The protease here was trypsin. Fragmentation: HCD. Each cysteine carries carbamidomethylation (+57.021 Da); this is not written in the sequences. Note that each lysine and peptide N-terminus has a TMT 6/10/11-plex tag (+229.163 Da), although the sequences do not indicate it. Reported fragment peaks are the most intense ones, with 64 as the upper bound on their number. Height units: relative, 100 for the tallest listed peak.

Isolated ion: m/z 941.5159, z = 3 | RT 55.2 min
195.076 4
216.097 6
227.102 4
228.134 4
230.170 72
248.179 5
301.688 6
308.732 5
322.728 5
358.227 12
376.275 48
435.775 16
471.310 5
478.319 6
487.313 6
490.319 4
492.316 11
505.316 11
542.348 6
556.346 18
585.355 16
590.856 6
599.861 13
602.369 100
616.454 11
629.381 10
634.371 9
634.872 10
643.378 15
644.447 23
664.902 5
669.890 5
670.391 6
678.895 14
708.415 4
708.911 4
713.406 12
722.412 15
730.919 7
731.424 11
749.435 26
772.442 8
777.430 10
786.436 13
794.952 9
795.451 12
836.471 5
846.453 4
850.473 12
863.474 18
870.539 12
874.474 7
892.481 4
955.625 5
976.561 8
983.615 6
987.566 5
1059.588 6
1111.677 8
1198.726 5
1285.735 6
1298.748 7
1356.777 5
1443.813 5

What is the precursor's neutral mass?
2821.526 Da; that is (m/z − 1.00728) times 3.

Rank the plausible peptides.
{"GKPELQSSASQQM[+15.9949]LNFPEK": 0.99}

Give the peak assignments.
y1 376.275, y2 505.316, y3 602.369, y3(2+) 301.688, y4 749.435, y5 863.474, y6 976.561, b2 644.447, b2(2+) 322.728, b4 870.539, b4(2+) 435.775, b5 983.615, b5(2+) 492.316, b6 1111.677, b6(2+) 556.346, b7 1198.726, b7(2+) 599.861, b8 1285.735, b8(2+) 643.378, b9 1356.777, b9(2+) 678.895, b10 1443.813, b10(2+) 722.412, b11(2+) 786.436, b12(2+) 850.473, y4-H2O 731.424, y5-NH3 846.453, b7-H2O(2+) 590.856, b8-H2O(2+) 634.371, b9-H2O(2+) 669.890, b10-H2O(2+) 713.406, b11-H2O(2+) 777.430, a2 616.454, a5 955.625, internal QS 216.097, internal PE 227.102, internal LN 228.134, whole tag 230.170, b8-H2O(2+) iso1 634.872, b9-H2O(2+) iso1 670.391

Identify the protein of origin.
SWI/SNF related, matrix associated, actin dependent regulator of chromatin, subfamily c, member 2 (Smarcc2, Q3UID0, Mus musculus), residues 577 to 595.

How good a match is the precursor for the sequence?
Error in ppm: +0.2 (calculated m/z 941.5157).

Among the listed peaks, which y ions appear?
y1, y2, y3, y4, y5 and y6.

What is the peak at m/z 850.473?
m/z 850.473 = b12(2+); the first 12 residues (GKPELQSSASQQ), charge 2+.